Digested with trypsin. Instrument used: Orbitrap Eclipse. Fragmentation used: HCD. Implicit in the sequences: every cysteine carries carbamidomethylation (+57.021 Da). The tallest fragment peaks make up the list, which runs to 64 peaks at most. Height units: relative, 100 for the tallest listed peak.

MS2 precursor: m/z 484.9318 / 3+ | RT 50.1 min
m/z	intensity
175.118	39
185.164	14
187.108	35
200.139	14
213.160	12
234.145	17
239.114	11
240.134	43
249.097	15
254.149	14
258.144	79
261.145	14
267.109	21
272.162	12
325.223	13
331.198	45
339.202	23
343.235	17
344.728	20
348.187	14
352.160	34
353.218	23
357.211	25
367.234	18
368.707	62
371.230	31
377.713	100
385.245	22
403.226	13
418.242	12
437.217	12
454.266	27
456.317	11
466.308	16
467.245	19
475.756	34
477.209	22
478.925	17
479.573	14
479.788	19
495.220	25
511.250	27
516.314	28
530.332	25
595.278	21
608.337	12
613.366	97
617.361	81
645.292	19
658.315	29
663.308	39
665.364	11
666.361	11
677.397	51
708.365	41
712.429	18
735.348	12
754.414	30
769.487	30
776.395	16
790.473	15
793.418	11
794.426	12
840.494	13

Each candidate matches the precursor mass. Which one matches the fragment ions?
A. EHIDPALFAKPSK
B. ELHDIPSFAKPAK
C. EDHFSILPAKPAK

EHIDPALFAKPSK, labeled A. Matched ions (b and y): 11 for A, 2 for B and 0 for C.

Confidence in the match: almost certain
Fragment assignments:
- y2, 234.15
- a2, 239.11
- b2-H2O, 249.10
- b2, 267.11
- y3, 331.20
- y6++, 339.20
- b4-H2O, 477.21
- precursor-H2O+++, 478.93
- y9++, 479.79
- b4, 495.22
- y5, 530.33
- b6-H2O, 645.29
- b6, 663.31
- y6, 677.40
- b7, 776.40
- y7, 790.47
Looks chimeric with: KLDPPGGQFYNSK [z=3] - y3 348.19, b3 357.21, b4 454.27, y4 511.25, b6 608.34, y5 658.32, b7 665.36, b8 793.42